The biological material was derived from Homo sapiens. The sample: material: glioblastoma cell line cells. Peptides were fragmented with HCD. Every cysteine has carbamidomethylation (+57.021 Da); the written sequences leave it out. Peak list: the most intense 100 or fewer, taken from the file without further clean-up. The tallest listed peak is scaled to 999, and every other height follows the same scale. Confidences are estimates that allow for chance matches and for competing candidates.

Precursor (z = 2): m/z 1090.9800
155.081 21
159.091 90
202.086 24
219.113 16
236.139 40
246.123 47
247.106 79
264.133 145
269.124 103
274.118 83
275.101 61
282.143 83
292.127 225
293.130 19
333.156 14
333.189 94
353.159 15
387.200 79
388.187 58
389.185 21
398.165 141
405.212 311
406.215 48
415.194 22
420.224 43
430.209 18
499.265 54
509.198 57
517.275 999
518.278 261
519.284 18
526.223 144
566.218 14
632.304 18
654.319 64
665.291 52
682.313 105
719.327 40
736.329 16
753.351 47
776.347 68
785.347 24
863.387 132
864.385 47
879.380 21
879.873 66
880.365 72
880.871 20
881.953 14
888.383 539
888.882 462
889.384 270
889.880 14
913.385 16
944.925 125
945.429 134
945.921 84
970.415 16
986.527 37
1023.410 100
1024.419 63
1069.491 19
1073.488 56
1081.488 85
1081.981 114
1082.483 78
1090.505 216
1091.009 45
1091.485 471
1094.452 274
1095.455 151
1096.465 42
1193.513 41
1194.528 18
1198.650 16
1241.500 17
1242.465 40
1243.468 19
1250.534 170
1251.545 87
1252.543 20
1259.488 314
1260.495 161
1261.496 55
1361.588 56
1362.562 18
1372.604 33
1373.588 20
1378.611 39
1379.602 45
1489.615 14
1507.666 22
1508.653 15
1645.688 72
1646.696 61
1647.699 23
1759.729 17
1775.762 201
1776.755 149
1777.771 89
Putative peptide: QYLPGNEQGVACSGSDPSWK at M+1
Confidence: 90%
Other candidates: none in contention
Elemental formula: C93H138N26O33S | Calculated monoisotopic mass: 2178.9640 Da | Share of listed intensity explained: 74% | Bonds covered: 15 of 19 | Observed mass: 2179.945 Da (M+1 peak)
Assignments: 155.081 internal PG, 159.091 immonium W, 264.133 a2, 269.124 internal PGN, 274.118 b2-H2O, 275.101 b2-NH3, 292.127 b2, 293.130 b2 M+1, 333.189 y2, 387.200 b3-H2O, 388.187 b3-NH3, 398.165 internal PGNE, 405.212 b3, 406.215 b3 M+1, 420.224 y3, 499.265 y4-H2O, 517.275 y4, 518.278 y4 M+1, 519.284 y4 M+2, 526.223 internal PGNEQ, 632.304 y5, 719.327 y6, 776.347 y7, 785.347 b7-NH3, 863.387 y8, 864.385 y8 M+1, 879.380 y17-H2O(2+), 879.873 y17-NH3(2+), 888.383 y17(2+), 888.882 y17(2+) M+1, 889.384 y17(2+) M+2, 889.880 y17(2+) M+3, 913.385 b8-NH3, 944.925 y18(2+), 945.429 y18(2+) M+1, 970.415 b9-NH3, 1023.410 y9, 1024.419 y9 M+1, 1069.491 b10-NH3, 1081.488 prec-H2O(2+), 1081.981 prec-H2O(2+) M+1, 1082.483 prec-H2O(2+) M+2, 1094.452 y10, 1095.455 y10 M+1, 1096.465 y10 M+2, 1193.513 y11, 1250.534 y12, 1251.545 y12 M+1, 1252.543 y12 M+2, 1361.588 y13-NH3, 1378.611 y13, 1379.602 y13 M+1, 1489.615 y14-H2O, 1507.666 y14, 1645.688 b16-H2O, 1646.696 b16-H2O M+1, 1647.699 b16-H2O M+2, 1775.762 y17, 1776.755 y17 M+1, 1777.771 y17 M+2